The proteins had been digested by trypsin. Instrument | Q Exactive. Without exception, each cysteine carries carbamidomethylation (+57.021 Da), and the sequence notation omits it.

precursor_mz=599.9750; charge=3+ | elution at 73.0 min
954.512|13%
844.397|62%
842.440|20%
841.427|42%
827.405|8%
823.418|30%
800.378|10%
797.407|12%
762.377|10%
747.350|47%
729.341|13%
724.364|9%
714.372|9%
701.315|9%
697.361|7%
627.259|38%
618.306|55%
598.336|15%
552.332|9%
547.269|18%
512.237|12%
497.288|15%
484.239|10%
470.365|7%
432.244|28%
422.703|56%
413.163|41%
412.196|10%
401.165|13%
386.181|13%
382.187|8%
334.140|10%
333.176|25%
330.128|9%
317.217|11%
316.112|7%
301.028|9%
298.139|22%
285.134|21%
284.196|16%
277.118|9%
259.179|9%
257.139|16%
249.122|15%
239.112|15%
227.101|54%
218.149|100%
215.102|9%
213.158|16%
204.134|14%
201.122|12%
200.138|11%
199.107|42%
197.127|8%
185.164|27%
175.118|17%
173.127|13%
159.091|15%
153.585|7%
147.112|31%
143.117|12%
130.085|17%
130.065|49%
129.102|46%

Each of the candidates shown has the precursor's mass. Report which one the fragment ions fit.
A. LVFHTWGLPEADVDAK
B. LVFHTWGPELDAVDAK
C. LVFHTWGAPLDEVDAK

Answer: A (LVFHTWGLPEADVDAK). The matched b and y ions number 14 for A, 9 for B and 8 for C.

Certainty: almost certain
Fragment ions: 147.11 is y1 | 218.15 is y2 | 333.18 is y3 | 432.24 is y4 | 547.27 is y5 | 618.31 is y6 | 747.35 is y7 | 844.40 is y8 | 422.70 is y8(2+) | 213.16 is b2 | 497.29 is b4 | 598.34 is b5 | 841.43 is b7 | 954.51 is b8 | 129.10 is y1-18 | 130.09 is y1-17 | 200.14 is y2-18 | 201.12 is y2-17 | 729.34 is y7-18 | 823.42 is b7-18 | 724.36 is b13-18(2+) | 185.16 is a2 | 199.11 is PE-28 internal | 215.10 is DV internal | 227.10 is PE internal | 239.11 is HT internal | 257.14 is FH-28 internal | 285.13 is FH internal | 298.14 is PEA internal | 316.11 is EAD internal | 330.13 is DVD internal | 386.18 is FHT internal | 401.17 is ADVD internal | 413.16 is PEAD internal | 627.26 is PEADVD internal | 159.09 is imm(W)